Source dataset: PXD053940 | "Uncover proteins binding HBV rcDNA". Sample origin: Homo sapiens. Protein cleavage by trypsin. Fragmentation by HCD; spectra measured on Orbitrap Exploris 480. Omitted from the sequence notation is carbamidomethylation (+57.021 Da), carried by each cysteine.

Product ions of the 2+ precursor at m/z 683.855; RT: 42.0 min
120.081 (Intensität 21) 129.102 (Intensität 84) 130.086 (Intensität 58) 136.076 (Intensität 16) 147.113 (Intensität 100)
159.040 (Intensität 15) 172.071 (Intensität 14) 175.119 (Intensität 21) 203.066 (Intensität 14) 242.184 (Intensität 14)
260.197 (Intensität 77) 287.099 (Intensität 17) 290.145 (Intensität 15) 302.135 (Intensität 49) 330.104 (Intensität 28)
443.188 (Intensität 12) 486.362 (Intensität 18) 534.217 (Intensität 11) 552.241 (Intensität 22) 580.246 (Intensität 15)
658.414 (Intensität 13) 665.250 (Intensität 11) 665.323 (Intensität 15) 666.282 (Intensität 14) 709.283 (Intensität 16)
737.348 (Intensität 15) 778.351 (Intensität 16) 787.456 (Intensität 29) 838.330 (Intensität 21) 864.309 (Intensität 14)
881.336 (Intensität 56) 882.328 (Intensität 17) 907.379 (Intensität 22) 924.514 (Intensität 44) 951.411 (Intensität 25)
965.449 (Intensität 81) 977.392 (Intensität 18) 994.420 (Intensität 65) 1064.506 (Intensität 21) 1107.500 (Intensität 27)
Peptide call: [+43.0058]-DGNLHEGDIILK (confidence 80%); other (confidence 20%)
Labelled peaks: 147.113 [y1], 129.102 [y1-H2O], 260.197 [y2], 994.420 [b9], 130.086 [y1-NH3], 881.336 [b8], 924.514 [y8], 787.456 [y7], 330.104 [b3], 1107.500 [b10], 486.362 [y4], 977.392 [b9-NH3], 709.283 [b6], 159.040 [b1], 580.246 [b5], 242.184 [y2-H2O], 172.071 [internal-GN], 864.309 [b8-NH3], 658.414 [y6], 443.188 [b4]